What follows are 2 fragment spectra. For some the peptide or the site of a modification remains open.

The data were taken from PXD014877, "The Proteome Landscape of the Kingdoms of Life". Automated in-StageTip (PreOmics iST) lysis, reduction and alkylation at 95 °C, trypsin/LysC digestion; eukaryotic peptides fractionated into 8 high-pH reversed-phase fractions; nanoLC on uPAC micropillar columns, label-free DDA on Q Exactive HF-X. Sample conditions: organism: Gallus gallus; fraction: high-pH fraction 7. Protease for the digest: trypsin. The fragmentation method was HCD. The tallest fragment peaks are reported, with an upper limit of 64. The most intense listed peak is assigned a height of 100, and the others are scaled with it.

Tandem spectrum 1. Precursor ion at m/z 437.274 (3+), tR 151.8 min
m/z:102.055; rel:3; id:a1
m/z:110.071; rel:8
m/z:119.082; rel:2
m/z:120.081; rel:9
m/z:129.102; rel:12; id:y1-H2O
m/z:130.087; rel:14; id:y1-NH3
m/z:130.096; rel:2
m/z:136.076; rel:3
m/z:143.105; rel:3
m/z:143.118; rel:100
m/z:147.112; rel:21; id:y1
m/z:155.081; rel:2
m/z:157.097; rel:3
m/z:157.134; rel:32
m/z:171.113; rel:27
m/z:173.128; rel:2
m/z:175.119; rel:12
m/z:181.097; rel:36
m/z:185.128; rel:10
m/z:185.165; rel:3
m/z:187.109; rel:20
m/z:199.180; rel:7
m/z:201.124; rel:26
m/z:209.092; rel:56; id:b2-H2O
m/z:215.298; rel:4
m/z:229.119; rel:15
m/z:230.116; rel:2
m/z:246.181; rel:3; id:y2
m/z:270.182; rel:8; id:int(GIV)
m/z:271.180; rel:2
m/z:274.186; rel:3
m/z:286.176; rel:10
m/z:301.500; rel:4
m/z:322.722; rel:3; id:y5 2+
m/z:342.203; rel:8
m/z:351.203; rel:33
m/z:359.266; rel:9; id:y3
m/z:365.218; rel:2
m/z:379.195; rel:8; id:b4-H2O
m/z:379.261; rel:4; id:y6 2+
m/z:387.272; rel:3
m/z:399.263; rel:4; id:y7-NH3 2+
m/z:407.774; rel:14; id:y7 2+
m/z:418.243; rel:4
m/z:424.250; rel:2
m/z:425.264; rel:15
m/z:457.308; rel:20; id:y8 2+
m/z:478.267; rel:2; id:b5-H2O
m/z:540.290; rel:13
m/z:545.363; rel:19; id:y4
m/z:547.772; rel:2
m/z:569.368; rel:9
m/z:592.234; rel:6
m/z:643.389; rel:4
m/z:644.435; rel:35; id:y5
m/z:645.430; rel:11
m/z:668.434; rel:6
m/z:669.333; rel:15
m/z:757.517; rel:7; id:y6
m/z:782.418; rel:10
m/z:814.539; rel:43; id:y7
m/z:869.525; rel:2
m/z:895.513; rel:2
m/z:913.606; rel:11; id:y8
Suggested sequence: EPGIVGIVK[Carboxymethyl]IVK (prob. 75%)
Neutral mass: 1308.800 Da

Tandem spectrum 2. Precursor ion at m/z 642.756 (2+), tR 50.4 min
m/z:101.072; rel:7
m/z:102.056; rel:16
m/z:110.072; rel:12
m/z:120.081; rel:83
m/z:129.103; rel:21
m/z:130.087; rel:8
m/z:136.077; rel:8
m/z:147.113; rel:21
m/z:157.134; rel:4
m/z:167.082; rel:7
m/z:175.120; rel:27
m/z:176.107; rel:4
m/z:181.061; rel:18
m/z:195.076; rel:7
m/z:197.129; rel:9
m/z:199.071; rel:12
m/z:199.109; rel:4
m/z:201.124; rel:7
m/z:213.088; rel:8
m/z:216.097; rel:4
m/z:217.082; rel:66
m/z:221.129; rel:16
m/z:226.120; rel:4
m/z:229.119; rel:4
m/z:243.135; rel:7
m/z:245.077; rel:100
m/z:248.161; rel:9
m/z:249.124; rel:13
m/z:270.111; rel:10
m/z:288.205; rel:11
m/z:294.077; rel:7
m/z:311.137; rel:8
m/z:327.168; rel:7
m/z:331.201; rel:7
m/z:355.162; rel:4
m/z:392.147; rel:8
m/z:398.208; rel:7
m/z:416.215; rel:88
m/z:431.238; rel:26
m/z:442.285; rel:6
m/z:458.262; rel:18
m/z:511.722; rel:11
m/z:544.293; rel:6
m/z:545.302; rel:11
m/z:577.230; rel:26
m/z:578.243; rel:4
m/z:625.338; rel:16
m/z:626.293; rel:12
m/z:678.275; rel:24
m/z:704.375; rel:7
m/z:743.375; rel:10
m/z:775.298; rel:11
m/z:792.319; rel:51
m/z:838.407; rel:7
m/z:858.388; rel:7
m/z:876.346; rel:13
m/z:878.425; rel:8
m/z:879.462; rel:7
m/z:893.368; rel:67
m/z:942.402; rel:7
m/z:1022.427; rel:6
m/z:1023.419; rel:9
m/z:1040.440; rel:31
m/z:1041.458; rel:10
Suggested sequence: no confident match
Neutral mass: 1283.497 Da